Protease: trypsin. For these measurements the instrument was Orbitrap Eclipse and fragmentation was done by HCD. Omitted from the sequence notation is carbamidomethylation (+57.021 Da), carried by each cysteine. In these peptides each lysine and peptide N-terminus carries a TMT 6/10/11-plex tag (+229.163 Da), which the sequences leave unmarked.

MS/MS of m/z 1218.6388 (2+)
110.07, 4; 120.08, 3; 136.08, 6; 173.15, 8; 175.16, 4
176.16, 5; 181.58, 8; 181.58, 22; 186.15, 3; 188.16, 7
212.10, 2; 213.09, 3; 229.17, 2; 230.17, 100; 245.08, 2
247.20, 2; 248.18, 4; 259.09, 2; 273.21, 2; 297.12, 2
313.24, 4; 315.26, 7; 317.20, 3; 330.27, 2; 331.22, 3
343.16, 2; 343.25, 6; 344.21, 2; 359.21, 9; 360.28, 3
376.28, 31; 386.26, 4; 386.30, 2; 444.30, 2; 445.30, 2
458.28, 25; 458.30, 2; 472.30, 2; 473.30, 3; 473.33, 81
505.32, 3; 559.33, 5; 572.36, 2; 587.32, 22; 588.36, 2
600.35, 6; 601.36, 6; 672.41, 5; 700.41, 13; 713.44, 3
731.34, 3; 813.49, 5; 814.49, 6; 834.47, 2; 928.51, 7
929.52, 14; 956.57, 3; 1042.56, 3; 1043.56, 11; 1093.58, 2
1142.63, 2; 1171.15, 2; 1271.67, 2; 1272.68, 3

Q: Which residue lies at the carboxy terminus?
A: Lysine (K).

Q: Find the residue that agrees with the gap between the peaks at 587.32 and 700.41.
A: Difference 113.09, in line with leucine or isoleucine (L/I) (residue mass 113.08).

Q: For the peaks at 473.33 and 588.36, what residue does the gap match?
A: gap=115.03; residue=aspartate (D); residue mass=115.03

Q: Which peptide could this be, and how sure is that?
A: LDELIDNVEGQT[Phospho]VIDPK
Conf.: 0.99

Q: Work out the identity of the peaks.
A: whole tag at 230.17, a1 at 315.26, internal IDN at 343.16, b1 at 343.25, y1 at 376.28, b2 at 458.28, y2 at 473.33, a3 at 559.33, b3 at 587.32, y3 at 588.36, a4 at 672.41, b4 at 700.41, b5 at 813.49, b6 at 928.51, b7 at 1042.56

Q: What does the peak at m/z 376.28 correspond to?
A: That peak, m/z 376.28, is y1: the last residue (K), charge 1+.

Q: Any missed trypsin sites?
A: No missed cleavages.

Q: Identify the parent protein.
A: Pre-mRNA-processing factor 6, putative (PF3D7_1110200, Q8IIR0), residues 370 to 386.

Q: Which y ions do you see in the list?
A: y1, y2 and y3.